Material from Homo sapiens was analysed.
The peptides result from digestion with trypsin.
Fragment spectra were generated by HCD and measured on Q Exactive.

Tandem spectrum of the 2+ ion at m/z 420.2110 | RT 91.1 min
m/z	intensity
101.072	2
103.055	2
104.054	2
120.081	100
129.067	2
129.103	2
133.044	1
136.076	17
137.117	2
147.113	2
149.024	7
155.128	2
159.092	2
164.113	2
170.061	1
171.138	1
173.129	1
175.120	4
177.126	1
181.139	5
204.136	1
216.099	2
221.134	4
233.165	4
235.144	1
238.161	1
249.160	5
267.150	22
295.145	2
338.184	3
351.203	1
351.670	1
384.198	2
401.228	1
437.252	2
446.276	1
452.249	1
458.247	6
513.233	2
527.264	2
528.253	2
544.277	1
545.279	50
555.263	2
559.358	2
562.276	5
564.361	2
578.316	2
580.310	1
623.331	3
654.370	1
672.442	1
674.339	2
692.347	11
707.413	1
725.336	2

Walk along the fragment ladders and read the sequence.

Precursor m/z = 420.2110, charge = 2+, neutral mass = 838.407 Da.

y ladder, read from the C-terminal end, beginning with water plus a proton (19.018):
y1 181.139: +162.121 = R(+6.02)
y2 238.161: +57.022 = G
y3 401.228: +163.067 = Y
y4 458.247: +57.019 = G
y5 545.279: +87.032 = S
y6 692.347: +147.068 = F
From the last y ion to the intact peptide (MH+): 147.07 = F

For the matched peptide, FFSGYGR(+6), the calculated mass is 838.407 Da.

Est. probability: 99%
Peaks accounted for: 181.139 y1, 238.161 y2, 401.228 y3, 458.247 y4, 545.279 y5, 692.347 y6, 295.145 b2, 164.113 y1-NH3, 221.134 y2-NH3, 384.198 y3-NH3, 527.264 y5-H2O, 528.253 y5-NH3, 674.339 y6-H2O, 267.150 a2, 120.081 imm(F), 136.076 imm(Y)